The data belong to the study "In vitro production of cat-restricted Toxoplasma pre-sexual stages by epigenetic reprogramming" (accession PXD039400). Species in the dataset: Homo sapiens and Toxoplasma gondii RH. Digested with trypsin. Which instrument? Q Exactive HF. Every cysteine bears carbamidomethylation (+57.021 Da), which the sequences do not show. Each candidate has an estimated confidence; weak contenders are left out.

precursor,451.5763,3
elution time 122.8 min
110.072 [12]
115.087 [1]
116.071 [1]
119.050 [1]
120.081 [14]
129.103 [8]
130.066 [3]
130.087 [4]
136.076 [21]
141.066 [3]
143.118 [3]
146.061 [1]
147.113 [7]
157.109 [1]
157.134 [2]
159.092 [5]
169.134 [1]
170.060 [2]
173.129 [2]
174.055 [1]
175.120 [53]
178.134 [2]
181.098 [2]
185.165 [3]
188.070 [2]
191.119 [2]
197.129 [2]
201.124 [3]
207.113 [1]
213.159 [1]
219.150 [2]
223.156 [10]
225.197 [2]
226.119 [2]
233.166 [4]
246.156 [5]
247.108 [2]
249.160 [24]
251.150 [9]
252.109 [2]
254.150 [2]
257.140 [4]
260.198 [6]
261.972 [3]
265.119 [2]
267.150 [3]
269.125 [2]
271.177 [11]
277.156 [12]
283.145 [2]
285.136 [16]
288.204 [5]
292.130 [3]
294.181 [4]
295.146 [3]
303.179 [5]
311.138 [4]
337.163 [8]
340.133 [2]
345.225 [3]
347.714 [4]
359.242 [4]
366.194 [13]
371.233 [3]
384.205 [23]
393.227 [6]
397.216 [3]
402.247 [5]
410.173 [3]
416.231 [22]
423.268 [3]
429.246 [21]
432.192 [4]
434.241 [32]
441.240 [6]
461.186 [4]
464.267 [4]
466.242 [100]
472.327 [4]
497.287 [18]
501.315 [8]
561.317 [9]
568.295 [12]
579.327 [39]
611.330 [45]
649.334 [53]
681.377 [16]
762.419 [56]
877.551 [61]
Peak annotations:
110.072 H immonium
120.081 F immonium
136.076 Y immonium
157.109 y1-18
175.120 y1
185.165 internal VL-28
213.159 internal VL
249.160 internal YL-28
257.140 a2
277.156 internal YL
285.136 b2
292.130 internal YQ
303.179 y2
366.194 b3-18
384.205 b3
466.242 y3
497.287 b4
561.317 y4-18
579.327 y4
611.330 b5
Best candidate: HFVLNYLYQR
Assignment confidence: 0.99
PTMs: none
Precursor error: +2.5 ppm
Share of listed intensity explained: 46%
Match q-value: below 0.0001
Protein: Exportin 7, putative (BN1205_053090, B9PYV2)
Taxon: Toxoplasma gondii
Residues whose order the peaks leave open: H1-F2